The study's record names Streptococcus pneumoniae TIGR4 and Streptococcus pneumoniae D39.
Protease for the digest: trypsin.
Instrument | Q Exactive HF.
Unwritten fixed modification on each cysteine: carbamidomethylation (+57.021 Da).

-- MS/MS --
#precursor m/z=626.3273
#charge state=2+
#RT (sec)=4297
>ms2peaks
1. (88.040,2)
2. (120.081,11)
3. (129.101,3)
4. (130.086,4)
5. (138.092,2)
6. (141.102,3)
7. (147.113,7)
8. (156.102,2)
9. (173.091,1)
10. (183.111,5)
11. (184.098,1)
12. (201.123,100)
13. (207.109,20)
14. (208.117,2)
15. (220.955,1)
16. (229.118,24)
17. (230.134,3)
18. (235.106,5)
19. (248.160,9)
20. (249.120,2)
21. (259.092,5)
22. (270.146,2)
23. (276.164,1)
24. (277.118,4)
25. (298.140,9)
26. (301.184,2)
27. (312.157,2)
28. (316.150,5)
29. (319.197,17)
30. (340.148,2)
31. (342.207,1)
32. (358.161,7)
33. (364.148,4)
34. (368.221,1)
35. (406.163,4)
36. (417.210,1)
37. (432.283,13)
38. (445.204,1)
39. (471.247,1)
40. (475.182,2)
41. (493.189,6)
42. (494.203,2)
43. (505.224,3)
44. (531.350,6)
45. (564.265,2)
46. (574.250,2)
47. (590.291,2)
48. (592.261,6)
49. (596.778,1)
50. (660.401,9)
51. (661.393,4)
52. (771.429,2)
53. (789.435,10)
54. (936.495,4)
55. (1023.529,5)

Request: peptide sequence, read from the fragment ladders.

For precursor m/z 626.3273 and charge 2+: neutral mass 1250.640 Da.

Series: y; read from: C-terminus; start: water plus a proton (19.018):
y1 147.113: +128.095 = K
y2 248.160: +101.047 = T
y3 319.197: +71.037 = A
y4 432.283: +113.086 = L/I
y5 531.350: +99.067 = V
y7 789.435: +258.085 = tentatively E + E
y8 936.495: +147.060 = F
y9 1023.529: +87.034 = S
Interval from the last y ion to the full peptide (MH+): 228.12 = a gap (could be D + L/I, or E + V, in either order)

b ions, from the N-terminus, starting at a proton (1.007):
b2 229.118: +228.111 = a gap (could be D + L/I, or E + V, or M + P, in either order)
b3 316.150: +87.032 = S
b5 592.261: +276.111 = a gap (could be E + F, in either order)

Across the two ladders, b 592.261 to the complement of y 789.435: 129.04 = E
Across the two ladders, b 592.261 to the complement of y 531.350: 129.04 = E

These steps get as far as [228.111]SFEEVLATK, leaving the gaps open. L stands for leucine or isoleucine, which have the same mass.

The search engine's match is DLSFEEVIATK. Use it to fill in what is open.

Gap 228.111 -> DL (228.111)
Its calculated mass is 1250.639 Da, and the precursor gives 1250.640.

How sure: very high, 99%
Fragment matches:
| m/z | ion |
|---|---|
| 147.113 | y1 |
| 248.160 | y2 |
| 319.197 | y3 |
| 432.283 | y4 |
| 531.350 | y5 |
| 789.435 | y7 |
| 936.495 | y8 |
| 1023.529 | y9 |
| 229.118 | b2 |
| 316.150 | b3 |
| 592.261 | b5 |
| 129.101 | y1-H2O |
| 130.086 | y1-NH3 |
| 301.184 | y3-H2O |
| 771.429 | y7-H2O |
| 298.140 | b3-H2O |
| 445.204 | b4-H2O |
| 574.250 | b5-H2O |
| 88.040 | a1 |
| 201.123 | a2 |
| 564.265 | a5 |
| 173.091 | int AT |
| 235.106 | int SF |
| 259.092 | int EE |
| 277.118 | int FE |
| 340.148 | int EEV-H2O |
| 358.161 | int EEV |
| 364.148 | int SFE |
| 406.163 | int FEE |
| 471.247 | int EEVI |
| 493.189 | int SFEE |
| 120.081 | Imm-F |